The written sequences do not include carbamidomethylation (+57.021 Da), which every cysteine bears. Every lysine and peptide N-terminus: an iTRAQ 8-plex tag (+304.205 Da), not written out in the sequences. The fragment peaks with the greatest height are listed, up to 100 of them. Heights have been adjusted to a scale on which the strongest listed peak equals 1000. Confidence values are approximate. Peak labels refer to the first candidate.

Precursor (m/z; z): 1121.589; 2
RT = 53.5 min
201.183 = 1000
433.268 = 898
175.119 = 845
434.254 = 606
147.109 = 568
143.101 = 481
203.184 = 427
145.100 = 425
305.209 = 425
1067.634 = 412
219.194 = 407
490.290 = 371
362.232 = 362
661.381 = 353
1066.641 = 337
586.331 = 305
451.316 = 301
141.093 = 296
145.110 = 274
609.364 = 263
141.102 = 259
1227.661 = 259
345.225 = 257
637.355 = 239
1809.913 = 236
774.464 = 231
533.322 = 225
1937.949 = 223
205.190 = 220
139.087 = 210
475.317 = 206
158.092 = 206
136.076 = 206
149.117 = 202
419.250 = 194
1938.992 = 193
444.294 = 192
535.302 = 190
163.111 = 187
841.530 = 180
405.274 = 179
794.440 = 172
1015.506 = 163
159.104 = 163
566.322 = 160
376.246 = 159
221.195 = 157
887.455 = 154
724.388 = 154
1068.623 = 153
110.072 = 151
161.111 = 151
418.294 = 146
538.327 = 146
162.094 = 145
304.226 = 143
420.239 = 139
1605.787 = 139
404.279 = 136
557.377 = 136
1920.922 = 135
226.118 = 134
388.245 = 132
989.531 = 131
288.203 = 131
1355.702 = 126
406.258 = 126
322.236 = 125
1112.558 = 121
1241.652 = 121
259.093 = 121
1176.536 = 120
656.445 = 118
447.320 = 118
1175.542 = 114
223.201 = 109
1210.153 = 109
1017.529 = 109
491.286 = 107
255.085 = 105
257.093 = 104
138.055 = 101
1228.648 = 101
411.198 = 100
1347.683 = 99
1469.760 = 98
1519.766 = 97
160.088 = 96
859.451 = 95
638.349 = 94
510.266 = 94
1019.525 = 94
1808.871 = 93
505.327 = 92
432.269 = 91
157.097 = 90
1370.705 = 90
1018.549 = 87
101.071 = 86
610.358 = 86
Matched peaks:
101.071,imm Q
136.076,imm Y
158.092,y1-NH3
175.119,y1
345.225,y3
405.274,a1
433.268,b1
444.294,y4
490.290,b2
557.377,y5
609.364,a3
637.355,b3
656.445,y6
724.388,b4
841.530,y8
887.455,b5
1015.506,b6
1067.634,y10
1112.558,precursor-H2O++
1175.542,b7
1176.536,b7 isotope
1227.661,y11
1355.702,y12
1605.787,y14
1809.913,y16
Proposed peptide: QGFSYQCPQ[+0.9840]GQVIVAVR (0.75); alternatively QGFSYQCPQGQVIVAVR at M+1 (0.10)
Either deamidation, or the instrument picked a heavier isotope.
From protein: Dermatopontin (DPT, Q07507)
Residues: 44-60
Protein's organism: Homo sapiens
Precursor neutral mass: 2241.163 Da

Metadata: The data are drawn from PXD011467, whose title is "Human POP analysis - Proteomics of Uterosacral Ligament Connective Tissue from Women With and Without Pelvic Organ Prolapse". Species sampled: Homo sapiens. The sample: material: uterosacral ligament connective tissue. Proteins were cut into peptides with trypsin. The data come from Q Exactive.